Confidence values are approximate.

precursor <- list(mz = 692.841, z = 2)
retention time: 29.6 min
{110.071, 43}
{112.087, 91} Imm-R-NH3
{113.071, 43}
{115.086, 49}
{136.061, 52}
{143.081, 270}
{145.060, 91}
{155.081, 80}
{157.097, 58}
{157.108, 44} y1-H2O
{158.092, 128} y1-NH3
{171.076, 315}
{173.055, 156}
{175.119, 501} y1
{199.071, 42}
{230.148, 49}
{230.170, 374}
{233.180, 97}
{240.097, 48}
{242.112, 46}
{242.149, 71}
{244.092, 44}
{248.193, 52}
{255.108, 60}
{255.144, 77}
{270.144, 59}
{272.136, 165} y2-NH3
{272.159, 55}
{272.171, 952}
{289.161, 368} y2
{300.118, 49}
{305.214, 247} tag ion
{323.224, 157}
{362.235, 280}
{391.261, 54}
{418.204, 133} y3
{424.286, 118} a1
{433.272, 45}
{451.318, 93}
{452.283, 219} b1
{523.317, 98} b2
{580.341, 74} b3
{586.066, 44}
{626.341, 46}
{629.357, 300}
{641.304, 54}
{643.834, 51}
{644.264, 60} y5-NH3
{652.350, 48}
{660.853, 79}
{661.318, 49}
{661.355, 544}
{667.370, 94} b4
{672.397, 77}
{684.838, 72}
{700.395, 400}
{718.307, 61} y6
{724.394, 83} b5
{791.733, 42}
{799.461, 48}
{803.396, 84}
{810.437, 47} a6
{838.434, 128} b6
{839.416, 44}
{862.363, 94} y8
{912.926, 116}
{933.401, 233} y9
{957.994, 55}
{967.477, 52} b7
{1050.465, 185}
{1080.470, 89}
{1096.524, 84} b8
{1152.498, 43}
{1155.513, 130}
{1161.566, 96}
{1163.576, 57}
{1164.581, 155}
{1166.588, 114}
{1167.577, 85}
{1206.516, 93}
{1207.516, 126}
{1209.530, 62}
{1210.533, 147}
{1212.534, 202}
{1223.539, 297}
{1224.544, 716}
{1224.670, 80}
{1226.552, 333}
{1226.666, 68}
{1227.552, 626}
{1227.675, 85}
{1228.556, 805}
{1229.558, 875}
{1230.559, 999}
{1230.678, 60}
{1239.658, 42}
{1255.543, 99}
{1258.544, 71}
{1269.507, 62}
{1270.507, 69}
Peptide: [+304.2071]-FAGSGNEENR
ID confidence: 0.99
Elemental formula: C51[13C]7H90N16[15N]2O21
Calculated monoisotopic mass: 1383.6703 Da
Bond coverage: 9 of 9
Protein match: NHL repeat-containing protein 2 (NHLRC2, Q8NBF2)
Position in protein: 390-399
Order taken from the database: none

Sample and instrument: The origin of the sample is Homo sapiens. Digest: trypsin. The instrument was Orbitrap Exploris 480, and the fragmentation method was HCD.